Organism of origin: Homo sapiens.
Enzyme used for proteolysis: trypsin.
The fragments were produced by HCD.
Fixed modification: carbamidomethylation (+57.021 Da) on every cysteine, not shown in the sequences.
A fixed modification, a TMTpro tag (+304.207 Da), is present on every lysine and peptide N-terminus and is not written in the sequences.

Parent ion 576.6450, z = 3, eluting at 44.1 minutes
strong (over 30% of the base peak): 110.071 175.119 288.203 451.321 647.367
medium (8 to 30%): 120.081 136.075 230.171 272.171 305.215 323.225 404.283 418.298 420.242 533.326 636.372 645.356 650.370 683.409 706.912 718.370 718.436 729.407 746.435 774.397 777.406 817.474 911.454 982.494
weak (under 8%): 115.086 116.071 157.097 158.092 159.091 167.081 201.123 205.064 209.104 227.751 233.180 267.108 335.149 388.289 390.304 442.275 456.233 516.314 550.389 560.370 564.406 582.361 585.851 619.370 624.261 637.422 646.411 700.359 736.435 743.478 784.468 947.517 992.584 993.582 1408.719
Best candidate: DLNVAHEEIDLR
Posterior probability: 99%
PTMs: only the fixed ones; Chemical formula: C68[13C]7H123N19[15N]2O25; Calculated monoisotopic mass: 1726.9175 Da; Error: -2.5 ppm; Matched intensity: 59%; Protein match: DNA repair nuclease/redox regulator APEX1 (APEX1, P27695); Position in protein: 210-221; Measured neutral mass: 1726.913 Da
Peak assignments: y1 175.119; y2 288.203; y4 516.314; y5 645.356; y6 774.397; y7 911.454; y7²⁺ 456.233; y8 982.494; b1 420.242; b2 533.326; b3 647.367; b4 746.435; b5 817.474; b11²⁺ 777.406; y1-NH3 158.092; b4-NH3 729.407; a3 619.370; a4 718.436; int AH 209.104; int HE 267.108; immonium H 110.071; cleaved tag 305.215